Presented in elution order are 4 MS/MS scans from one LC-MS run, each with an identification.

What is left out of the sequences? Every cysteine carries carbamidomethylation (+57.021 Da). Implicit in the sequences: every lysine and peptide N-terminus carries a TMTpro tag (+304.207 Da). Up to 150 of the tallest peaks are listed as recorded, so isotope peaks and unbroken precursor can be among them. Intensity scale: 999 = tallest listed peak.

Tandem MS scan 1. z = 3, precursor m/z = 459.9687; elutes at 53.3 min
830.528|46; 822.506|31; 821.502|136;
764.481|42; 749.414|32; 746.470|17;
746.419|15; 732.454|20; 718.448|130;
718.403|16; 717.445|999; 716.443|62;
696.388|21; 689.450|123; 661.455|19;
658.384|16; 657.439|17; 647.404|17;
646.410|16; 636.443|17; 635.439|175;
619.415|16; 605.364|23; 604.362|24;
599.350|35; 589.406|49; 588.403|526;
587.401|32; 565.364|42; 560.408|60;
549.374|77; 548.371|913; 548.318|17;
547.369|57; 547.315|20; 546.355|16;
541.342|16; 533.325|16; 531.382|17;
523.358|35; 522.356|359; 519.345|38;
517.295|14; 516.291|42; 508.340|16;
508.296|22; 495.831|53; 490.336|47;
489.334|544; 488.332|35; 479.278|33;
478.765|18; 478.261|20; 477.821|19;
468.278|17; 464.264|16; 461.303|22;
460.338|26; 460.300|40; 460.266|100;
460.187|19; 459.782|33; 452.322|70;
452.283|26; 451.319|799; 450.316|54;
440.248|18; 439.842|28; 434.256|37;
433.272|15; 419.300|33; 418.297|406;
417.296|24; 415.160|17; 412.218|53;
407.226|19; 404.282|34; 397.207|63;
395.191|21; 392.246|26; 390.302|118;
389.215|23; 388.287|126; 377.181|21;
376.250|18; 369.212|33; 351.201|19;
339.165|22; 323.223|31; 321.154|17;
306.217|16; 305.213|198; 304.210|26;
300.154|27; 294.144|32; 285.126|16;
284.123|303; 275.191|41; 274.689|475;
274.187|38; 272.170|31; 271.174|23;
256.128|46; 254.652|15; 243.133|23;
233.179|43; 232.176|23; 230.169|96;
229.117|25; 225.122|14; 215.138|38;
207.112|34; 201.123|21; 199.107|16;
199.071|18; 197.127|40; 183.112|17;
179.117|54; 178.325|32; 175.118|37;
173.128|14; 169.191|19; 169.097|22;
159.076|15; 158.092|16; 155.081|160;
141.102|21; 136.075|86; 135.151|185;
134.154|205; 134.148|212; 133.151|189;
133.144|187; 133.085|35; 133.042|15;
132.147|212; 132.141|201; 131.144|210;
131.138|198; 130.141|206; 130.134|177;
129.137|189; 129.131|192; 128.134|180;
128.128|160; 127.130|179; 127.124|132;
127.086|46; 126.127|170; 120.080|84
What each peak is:
| m/z | ion |
|---|---|
| 126.13 | reporter ion |
| 127.12 | reporter ion |
| 127.13 | reporter ion |
| 128.13 | reporter ion |
| 128.13 | reporter ion |
| 129.13 | reporter ion |
| 129.14 | reporter ion |
| 130.13 | reporter ion |
| 130.14 | reporter ion |
| 131.14 | reporter ion |
| 131.14 | reporter ion |
| 132.14 | reporter ion |
| 132.15 | reporter ion |
| 133.14 | reporter ion |
| 133.15 | reporter ion |
| 134.15 | reporter ion |
| 134.15 | reporter ion |
| 135.15 | reporter ion |
| 201.12 | internal-VE-CO |
| 215.14 | internal-EI-CO |
| 225.12 | internal-EI-H2O |
| 229.12 | internal-VE |
| 243.13 | internal-EI |
| 274.69 | y2++ |
| 275.19 | y2++ 13C |
| 300.15 | internal-AVE |
| 305.21 | cleaved tag |
| 306.22 | cleaved tag 13C |
| 390.30 | a1 |
| 418.30 | b1 |
| 419.30 | b1 13C |
| 451.32 | y1 |
| 452.32 | y1 13C |
| 489.33 | b2 |
| 490.34 | b2 13C |
| 548.37 | y2 |
| 549.37 | y2 13C |
| 560.41 | a3 |
| 588.40 | b3 |
| 589.41 | b3 13C |
| 661.46 | y3 |
| 689.45 | precursor++ |
| 717.45 | b4 |
| 718.45 | b4 13C |
| 830.53 | b5 |
Proposed peptide: IAVEIPK
ID confidence: 0.95
Mods: only the fixed ones | Explained intensity: 69% | Backbone bonds with an ion: 6 of 6 | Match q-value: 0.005 | Precursor neutral mass: 1376.884 Da

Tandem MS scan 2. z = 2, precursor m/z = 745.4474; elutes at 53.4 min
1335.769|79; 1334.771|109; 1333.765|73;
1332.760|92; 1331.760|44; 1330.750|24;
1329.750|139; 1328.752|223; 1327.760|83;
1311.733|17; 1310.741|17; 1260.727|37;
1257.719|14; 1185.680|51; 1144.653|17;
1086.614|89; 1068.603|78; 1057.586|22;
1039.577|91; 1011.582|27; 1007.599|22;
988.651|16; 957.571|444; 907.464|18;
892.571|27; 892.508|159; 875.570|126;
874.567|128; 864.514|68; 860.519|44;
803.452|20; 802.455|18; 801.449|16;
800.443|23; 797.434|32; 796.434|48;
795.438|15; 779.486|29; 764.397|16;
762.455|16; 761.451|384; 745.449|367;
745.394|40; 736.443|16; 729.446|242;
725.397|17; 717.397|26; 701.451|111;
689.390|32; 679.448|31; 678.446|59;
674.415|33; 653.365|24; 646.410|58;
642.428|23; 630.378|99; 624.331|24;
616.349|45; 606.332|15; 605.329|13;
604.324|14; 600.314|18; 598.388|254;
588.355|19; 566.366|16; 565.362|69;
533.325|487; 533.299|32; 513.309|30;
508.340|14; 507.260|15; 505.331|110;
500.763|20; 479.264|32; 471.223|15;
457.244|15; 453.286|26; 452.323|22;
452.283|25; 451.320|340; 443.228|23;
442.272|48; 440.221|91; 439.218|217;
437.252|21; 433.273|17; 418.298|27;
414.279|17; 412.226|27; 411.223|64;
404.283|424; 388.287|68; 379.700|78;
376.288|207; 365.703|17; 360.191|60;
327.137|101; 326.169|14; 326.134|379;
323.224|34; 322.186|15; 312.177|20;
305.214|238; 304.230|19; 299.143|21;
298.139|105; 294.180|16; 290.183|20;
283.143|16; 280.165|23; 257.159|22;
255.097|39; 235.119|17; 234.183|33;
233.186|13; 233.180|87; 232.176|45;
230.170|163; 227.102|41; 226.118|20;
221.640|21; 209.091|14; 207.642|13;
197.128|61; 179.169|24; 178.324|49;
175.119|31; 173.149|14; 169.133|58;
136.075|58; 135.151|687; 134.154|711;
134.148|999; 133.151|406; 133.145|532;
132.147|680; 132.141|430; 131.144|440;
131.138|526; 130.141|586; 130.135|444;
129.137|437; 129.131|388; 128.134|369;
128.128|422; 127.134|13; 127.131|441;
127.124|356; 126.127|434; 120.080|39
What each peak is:
| m/z | ion |
|---|---|
| 120.08 | imm F |
| 126.13 | reporter ion |
| 127.12 | reporter ion |
| 127.13 | reporter ion |
| 127.13 | reporter ion |
| 128.13 | reporter ion |
| 128.13 | reporter ion |
| 129.13 | reporter ion |
| 129.14 | reporter ion |
| 130.14 | reporter ion |
| 130.14 | reporter ion |
| 131.14 | reporter ion |
| 131.14 | reporter ion |
| 132.14 | reporter ion |
| 132.15 | reporter ion |
| 133.15 | reporter ion |
| 133.15 | reporter ion |
| 134.15 | reporter ion |
| 134.15 | reporter ion |
| 135.15 | reporter ion |
| 136.08 | imm Y |
| 169.13 | internal-PV-CO |
| 197.13 | internal-PV |
| 209.09 | internal-EP-H2O |
| 227.10 | internal-EP |
| 305.21 | cleaved tag |
| 326.17 | internal-EPV |
| 360.19 | internal-PVY |
| 376.29 | a1 |
| 404.28 | b1 |
| 451.32 | y1 |
| 452.32 | y1 13C |
| 505.33 | a2 |
| 507.26 | internal-PVYF |
| 533.33 | b2 |
| 598.39 | y2 |
| 630.38 | b3 |
| 701.45 | a4 |
| 729.45 | b4 |
| 736.44 | precursor-H2O++ |
| 745.45 | precursor++ |
| 761.45 | y3 |
| 762.46 | y3 13C |
| 860.52 | y4 |
| 864.51 | a5 |
| 892.51 | b5 |
| 957.57 | y5 |
| 1011.58 | a6 |
| 1039.58 | b6 |
| 1068.60 | y6-H2O |
| 1086.61 | y6 |
Proposed peptide: VEPVYFK
ID confidence: 0.99
Mods: only the fixed ones | Explained intensity: 76% | Backbone bonds with an ion: 6 of 6 | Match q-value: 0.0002 | Precursor neutral mass: 1488.880 Da

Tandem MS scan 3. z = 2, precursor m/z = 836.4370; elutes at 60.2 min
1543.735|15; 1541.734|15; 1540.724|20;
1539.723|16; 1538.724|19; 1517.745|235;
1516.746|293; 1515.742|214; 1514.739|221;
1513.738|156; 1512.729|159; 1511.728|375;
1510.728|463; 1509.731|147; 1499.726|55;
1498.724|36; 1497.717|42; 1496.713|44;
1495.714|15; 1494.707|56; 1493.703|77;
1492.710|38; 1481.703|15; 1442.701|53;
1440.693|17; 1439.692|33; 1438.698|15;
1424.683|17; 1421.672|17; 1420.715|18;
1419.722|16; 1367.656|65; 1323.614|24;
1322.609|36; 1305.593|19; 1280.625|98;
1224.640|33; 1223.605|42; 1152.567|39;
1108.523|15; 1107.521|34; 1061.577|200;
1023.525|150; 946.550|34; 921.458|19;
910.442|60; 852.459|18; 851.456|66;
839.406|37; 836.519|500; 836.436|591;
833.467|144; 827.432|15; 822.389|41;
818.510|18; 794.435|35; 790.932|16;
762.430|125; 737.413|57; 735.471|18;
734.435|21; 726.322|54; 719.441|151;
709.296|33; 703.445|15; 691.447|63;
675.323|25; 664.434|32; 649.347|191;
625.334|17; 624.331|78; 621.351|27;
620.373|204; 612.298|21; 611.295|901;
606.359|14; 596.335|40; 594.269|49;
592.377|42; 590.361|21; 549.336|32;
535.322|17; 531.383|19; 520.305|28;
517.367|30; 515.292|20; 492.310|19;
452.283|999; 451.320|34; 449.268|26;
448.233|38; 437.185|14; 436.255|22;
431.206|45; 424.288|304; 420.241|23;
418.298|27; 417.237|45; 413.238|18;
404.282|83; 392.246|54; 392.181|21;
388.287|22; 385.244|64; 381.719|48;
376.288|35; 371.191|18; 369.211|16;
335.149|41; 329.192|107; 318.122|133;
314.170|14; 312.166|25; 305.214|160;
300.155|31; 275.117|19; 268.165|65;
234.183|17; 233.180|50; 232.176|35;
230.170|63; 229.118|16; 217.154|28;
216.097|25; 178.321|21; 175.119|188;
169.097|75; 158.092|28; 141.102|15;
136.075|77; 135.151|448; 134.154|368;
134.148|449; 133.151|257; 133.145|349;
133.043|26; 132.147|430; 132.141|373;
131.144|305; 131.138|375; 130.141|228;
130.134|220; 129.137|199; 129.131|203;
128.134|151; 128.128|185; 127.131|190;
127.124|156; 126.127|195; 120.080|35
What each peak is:
| m/z | ion |
|---|---|
| 126.13 | reporter ion |
| 127.12 | reporter ion |
| 127.13 | reporter ion |
| 128.13 | reporter ion |
| 128.13 | reporter ion |
| 129.13 | reporter ion |
| 129.14 | reporter ion |
| 130.13 | reporter ion |
| 130.14 | reporter ion |
| 131.14 | reporter ion |
| 131.14 | reporter ion |
| 132.14 | reporter ion |
| 132.15 | reporter ion |
| 133.04 | imm C(cam) |
| 133.15 | reporter ion |
| 133.15 | reporter ion |
| 134.15 | reporter ion |
| 134.15 | reporter ion |
| 135.15 | reporter ion |
| 136.08 | imm Y |
| 158.09 | y1-NH3 |
| 175.12 | y1 |
| 300.16 | internal-ALD |
| 305.21 | cleaved tag |
| 314.17 | internal-AEL |
| 318.12 | y2-NH3 |
| 335.15 | y2 |
| 371.19 | internal-GAEL |
| 392.18 | internal-LDY |
| 392.25 | b1 |
| 413.24 | internal-LALD |
| 431.21 | y3-NH3 |
| 437.19 | internal-YLC |
| 448.23 | y3 |
| 449.27 | b2 |
| 492.31 | a3 |
| 520.31 | b3 |
| 594.27 | y4-NH3 |
| 611.30 | y4 |
| 612.30 | y4 13C |
| 621.35 | a4 |
| 649.35 | b4 |
| 709.30 | y5-NH3 |
| 726.32 | y5 |
| 734.44 | a5 |
| 762.43 | b5 |
| 827.43 | precursor-H2O++ |
| 833.47 | b6 |
| 836.44 | precursor++ |
| 839.41 | y6 |
| 910.44 | y7 |
| 946.55 | b7 |
| 1023.53 | y8 |
| 1061.58 | b8 |
| 1152.57 | y9 |
| 1223.61 | y10 |
| 1224.64 | b9 |
| 1280.63 | y11 |
Proposed peptide: SGAELALDYLCR
ID confidence: 0.99
Mods: only the fixed ones | Explained intensity: 56% | Backbone bonds with an ion: 11 of 11 | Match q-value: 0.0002 | Precursor neutral mass: 1670.859 Da

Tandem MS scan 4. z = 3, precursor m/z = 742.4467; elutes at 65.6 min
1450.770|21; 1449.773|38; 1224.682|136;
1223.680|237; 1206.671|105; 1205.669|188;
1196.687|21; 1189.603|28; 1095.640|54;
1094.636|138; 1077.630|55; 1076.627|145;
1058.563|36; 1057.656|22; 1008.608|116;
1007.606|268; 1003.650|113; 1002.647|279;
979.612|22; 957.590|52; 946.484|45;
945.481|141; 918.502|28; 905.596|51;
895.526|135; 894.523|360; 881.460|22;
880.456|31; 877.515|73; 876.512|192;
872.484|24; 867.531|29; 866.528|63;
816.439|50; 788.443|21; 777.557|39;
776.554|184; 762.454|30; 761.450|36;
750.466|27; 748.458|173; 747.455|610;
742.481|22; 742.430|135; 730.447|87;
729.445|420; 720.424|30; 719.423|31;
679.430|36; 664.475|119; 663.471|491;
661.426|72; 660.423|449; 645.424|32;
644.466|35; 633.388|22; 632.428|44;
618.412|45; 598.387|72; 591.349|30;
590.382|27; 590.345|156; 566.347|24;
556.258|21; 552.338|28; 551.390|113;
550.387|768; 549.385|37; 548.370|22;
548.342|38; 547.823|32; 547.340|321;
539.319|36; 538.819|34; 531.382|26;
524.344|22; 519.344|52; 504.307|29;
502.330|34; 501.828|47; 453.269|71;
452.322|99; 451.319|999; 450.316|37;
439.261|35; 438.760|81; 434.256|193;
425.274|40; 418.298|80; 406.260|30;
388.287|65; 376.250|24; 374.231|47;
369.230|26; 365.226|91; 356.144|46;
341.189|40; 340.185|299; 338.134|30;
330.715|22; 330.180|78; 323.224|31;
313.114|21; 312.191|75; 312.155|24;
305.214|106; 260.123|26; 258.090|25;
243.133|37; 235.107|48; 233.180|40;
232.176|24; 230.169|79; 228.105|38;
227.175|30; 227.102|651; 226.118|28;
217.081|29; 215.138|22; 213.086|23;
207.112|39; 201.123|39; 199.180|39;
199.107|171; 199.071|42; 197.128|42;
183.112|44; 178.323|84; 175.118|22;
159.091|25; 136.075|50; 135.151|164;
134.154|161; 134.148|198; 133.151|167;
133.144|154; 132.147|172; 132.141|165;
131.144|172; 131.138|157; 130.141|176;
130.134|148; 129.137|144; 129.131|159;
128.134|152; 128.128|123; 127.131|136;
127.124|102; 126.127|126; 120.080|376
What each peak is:
| m/z | ion |
|---|---|
| 120.08 | imm F |
| 126.13 | reporter ion |
| 127.12 | reporter ion |
| 127.13 | reporter ion |
| 128.13 | reporter ion |
| 128.13 | reporter ion |
| 129.13 | reporter ion |
| 129.14 | reporter ion |
| 130.13 | reporter ion |
| 130.14 | reporter ion |
| 131.14 | reporter ion |
| 131.14 | reporter ion |
| 132.14 | reporter ion |
| 132.15 | reporter ion |
| 133.14 | reporter ion |
| 133.15 | reporter ion |
| 134.15 | reporter ion |
| 134.15 | reporter ion |
| 135.15 | reporter ion |
| 183.11 | internal-IS-H2O |
| 199.07 | internal-SE-H2O |
| 199.11 | internal-EP-CO |
| 199.18 | internal-LI-CO |
| 201.12 | internal-IS |
| 207.11 | internal-SF-CO |
| 215.14 | internal-EI-CO |
| 217.08 | internal-SE |
| 227.10 | internal-EP |
| 227.18 | internal-LI |
| 228.11 | internal-EP 13C |
| 235.11 | internal-SF |
| 243.13 | internal-EI |
| 305.21 | cleaved tag |
| 338.13 | internal-EPE-H2O |
| 340.19 | internal-PEI |
| 341.19 | internal-PEI 13C |
| 356.14 | internal-EPE |
| 406.26 | a1 |
| 434.26 | b1 |
| 451.32 | y1 |
| 452.32 | y1 13C |
| 453.27 | internal-PEIL |
| 501.83 | y6++ |
| 502.33 | y6++ 13C |
| 519.34 | a2 |
| 547.34 | b2 |
| 548.34 | b2 13C |
| 550.39 | y2 |
| 551.39 | y2 13C |
| 552.34 | internal-PEILV |
| 566.35 | y7++ |
| 632.43 | a3 |
| 660.42 | b3 |
| 661.43 | b3 13C |
| 663.47 | y3 |
| 664.48 | y3 13C |
| 729.45 | b4-H2O |
| 730.45 | b4-H2O 13C |
| 747.46 | b4 |
| 748.46 | b4 13C |
| 776.55 | y4 |
| 777.56 | y4 13C |
| 866.53 | a5 |
| 867.53 | a5 13C |
| 876.51 | b5-H2O |
| 877.52 | b5-H2O 13C |
| 894.52 | b5 |
| 895.53 | b5 13C |
| 905.60 | y5 |
| 979.61 | a6 |
| 1002.65 | y6 |
| 1003.65 | y6 13C |
| 1007.61 | b6 |
| 1008.61 | b6 13C |
| 1076.63 | b7-H2O |
| 1077.63 | b7-H2O 13C |
| 1094.64 | b7 |
| 1095.64 | b7 13C |
| 1205.67 | b8-H2O |
| 1206.67 | b8-H2O 13C |
| 1223.68 | b8 |
| 1224.68 | b8 13C |
| 1449.77 | b10 |
| 1450.77 | b10 13C |
Proposed peptide: ELISFLSEPEILVK
ID confidence: 0.99
Mods: only the fixed ones | Explained intensity: 83% | Backbone bonds with an ion: 13 of 13 | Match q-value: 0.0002 | Precursor neutral mass: 2224.318 Da

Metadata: The origin of the sample is Homo sapiens. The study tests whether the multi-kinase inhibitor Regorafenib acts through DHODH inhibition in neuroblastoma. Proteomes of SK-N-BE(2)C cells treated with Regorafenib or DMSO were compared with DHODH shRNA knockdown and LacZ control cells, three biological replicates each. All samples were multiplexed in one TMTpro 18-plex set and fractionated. Sample conditions: strain: SK-N-BE(2)C; material: cells; medium: DMEM with 10% fetal bovine serum; mixed conditions: Regorafenib vs DMSO vehicle, DHODH shRNA knockdown vs LacZ control; fraction: fraction 7. The proteins had been digested by trypsin. The instrument was Orbitrap Fusion Lumos, and the fragmentation method was HCD.